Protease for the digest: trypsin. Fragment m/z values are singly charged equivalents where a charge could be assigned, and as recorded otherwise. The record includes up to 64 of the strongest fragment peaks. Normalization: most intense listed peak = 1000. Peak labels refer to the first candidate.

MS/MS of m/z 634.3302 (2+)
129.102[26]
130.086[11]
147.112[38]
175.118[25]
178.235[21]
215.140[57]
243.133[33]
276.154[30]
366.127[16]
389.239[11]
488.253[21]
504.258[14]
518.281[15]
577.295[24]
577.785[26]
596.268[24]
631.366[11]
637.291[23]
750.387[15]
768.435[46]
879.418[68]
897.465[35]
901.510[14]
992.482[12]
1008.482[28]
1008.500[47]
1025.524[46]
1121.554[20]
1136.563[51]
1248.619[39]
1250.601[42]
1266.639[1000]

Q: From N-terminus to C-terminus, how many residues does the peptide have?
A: Number of residues: 10.

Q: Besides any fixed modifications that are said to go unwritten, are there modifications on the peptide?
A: No, none.

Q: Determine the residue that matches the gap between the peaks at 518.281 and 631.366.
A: The gap equals 113.085 and corresponds to leucine or isoleucine (L/I), which has a residue mass of 113.084.

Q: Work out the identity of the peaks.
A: {"147.11": "y1", "276.15": "y2", "389.24": "y3", "518.28": "y4", "631.37": "y5", "897.47": "y7", "1025.52": "y8", "577.79": "y9 2+", "243.13": "b2", "637.29": "b5", "879.42": "b7", "1121.55": "b9", "129.10": "y1-H2O", "130.09": "y1-NH3", "1008.50": "y8-NH3", "504.26": "y8-H2O 2+", "1136.56": "y9-H2O", "215.14": "a2"}

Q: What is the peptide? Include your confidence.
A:
* LEQEHLELEK (99%)

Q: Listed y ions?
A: y1, y2, y3, y4, y5, y7, y8 and y9.